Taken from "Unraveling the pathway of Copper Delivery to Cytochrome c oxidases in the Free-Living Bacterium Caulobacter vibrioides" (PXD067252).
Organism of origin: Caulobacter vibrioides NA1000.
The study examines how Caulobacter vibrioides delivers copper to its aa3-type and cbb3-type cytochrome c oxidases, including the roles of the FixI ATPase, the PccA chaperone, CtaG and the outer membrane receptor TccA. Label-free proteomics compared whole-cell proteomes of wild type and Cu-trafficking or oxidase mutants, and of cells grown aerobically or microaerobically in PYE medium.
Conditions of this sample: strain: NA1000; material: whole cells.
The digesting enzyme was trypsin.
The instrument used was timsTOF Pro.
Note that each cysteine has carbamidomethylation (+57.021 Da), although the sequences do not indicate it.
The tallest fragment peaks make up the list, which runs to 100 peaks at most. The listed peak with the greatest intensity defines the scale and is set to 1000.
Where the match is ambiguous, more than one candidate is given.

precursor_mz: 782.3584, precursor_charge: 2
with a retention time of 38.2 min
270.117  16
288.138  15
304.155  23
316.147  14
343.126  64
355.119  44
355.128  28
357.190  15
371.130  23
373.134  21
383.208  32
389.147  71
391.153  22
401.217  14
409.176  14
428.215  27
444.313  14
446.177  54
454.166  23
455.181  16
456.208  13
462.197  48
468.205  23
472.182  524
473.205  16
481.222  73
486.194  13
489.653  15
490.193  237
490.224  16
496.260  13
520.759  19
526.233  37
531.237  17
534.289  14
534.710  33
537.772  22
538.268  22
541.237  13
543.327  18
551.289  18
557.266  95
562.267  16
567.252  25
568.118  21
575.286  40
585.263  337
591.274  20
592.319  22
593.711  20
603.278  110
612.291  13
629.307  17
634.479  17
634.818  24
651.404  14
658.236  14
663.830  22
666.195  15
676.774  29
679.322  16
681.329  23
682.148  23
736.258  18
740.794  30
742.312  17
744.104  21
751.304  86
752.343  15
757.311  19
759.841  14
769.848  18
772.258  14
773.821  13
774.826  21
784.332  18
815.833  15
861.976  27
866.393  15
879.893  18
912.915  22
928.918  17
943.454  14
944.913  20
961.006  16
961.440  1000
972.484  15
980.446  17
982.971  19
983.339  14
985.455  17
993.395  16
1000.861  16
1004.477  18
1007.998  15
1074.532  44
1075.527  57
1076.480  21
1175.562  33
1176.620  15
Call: SDWTIPLCTGEER (0.99)
Mods: only the fixed ones | Theoretical neutral mass: 1562.7035 Da | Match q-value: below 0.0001 | Order not shown by the fragments: S1-D2, P6-L7, G10-R13
Interpreted peaks:
- b3-H2O, 371.13
- internal WTI-H2O, 383.21
- b3, 389.15
- internal WTI, 401.22
- a4, 462.20
- b4-H2O, 472.18
- y4-NH3, 473.21
- y8²⁺, 481.22
- b4, 490.19
- y4, 490.22
- y9²⁺, 537.77
- a5, 575.29
- b5-H2O, 585.26
- y5, 591.27
- b5, 603.28
- y11²⁺, 681.33
- y6, 751.30
- y8, 961.44
- y9, 1074.53
- y9+i, 1075.53
- y10, 1175.56